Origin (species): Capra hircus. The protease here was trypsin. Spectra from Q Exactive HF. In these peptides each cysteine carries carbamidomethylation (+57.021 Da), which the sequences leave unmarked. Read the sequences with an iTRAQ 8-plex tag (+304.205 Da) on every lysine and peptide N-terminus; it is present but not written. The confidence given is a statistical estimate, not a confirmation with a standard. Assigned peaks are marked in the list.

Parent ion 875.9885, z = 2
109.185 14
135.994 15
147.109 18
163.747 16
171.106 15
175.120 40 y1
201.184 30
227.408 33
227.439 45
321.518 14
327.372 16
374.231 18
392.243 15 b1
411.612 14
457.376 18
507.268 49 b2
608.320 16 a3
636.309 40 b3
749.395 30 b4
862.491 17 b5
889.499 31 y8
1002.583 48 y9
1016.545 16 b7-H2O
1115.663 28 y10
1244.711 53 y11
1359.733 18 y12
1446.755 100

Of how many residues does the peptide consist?
It has 13 residues.

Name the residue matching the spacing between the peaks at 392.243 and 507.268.
Delta = 115.025; match: asparagine (N) with deamidation (residue mass 115.027).

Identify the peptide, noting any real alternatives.
SN(deam)EILTAIIQGMR
Match probability: 99%

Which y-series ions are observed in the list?
y1, y8, y9, y10, y11 and y12.

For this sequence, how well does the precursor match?
The error is +1.3 ppm relative to the theoretical m/z of 875.9874.